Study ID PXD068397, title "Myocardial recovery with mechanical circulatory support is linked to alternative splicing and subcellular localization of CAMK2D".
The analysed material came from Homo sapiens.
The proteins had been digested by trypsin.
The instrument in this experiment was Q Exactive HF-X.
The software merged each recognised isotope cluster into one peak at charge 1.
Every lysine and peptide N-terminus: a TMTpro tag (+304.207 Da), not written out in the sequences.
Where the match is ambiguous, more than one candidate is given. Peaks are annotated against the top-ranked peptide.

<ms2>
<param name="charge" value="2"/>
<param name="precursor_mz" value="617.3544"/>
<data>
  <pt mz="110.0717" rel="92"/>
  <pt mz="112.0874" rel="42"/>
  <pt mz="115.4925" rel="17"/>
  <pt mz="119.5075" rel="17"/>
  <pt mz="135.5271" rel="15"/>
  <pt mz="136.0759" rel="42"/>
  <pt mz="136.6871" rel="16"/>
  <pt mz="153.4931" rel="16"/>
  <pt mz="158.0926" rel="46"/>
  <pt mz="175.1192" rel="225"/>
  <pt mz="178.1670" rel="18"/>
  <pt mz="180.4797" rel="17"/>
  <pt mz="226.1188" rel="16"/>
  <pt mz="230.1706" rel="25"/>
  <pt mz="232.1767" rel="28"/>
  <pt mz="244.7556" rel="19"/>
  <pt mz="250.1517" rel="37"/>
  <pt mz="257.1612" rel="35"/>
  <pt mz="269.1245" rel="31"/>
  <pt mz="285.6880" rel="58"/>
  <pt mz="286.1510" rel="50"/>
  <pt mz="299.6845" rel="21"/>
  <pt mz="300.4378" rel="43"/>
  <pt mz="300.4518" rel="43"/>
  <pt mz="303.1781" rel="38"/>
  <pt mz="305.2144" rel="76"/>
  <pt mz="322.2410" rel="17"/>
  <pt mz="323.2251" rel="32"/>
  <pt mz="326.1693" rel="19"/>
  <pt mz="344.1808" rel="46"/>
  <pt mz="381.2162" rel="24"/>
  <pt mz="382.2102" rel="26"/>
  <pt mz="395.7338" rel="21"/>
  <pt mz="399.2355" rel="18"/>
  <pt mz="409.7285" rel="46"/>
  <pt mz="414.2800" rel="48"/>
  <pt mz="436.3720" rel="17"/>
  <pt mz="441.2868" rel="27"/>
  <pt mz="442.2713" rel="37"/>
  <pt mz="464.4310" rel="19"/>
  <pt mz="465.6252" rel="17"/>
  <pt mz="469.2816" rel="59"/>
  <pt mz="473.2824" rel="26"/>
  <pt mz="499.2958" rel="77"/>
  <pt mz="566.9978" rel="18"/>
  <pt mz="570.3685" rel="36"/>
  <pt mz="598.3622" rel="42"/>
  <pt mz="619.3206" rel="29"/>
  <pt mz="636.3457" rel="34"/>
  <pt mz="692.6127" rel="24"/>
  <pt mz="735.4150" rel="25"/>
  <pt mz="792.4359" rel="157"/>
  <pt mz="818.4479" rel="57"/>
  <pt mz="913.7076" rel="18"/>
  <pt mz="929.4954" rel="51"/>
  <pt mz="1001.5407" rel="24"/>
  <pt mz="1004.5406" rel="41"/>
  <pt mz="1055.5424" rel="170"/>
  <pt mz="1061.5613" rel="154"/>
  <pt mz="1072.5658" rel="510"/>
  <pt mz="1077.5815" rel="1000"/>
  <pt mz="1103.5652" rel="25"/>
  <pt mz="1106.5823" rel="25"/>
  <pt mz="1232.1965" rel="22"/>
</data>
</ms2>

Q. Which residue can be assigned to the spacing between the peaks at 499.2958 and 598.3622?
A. The interval measures 99.0664 and matches valine (V), residue mass 99.0684.

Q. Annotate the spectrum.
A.
  175.1192 y1+ +R
  303.1781 y2+ +Q
  473.2824 y4+ +GL
  636.3457 y5+ +Y
  735.4150 y6+ +V
  792.4359 y7+ +G
  442.2713 b1+ +H
  499.2958 b2+ +G
  598.3622 b3+ +V
  381.2162 b4++ +Y
  818.4479 b5+ +G
  409.7285 b5++
  158.0926 y1-NH3+
  286.1510 y2-NH3+
  399.2355 y3-NH3+
  619.3206 y5-NH3+
  414.2800 a1+
  570.3685 a3+
  110.0717 H immonium
  112.0874 R-NH3 immonium
  136.0759 Y immonium
  305.2144 cleaved tag

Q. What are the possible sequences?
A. HGVYGLQR
Posterior probability: 0.99

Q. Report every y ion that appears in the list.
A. y1, y2, y4, y5, y6 and y7.

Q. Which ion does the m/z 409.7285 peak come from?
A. The ion observed at m/z 409.7285 is b5++. It represents the first 5 residues (HGVYG), charge 2+.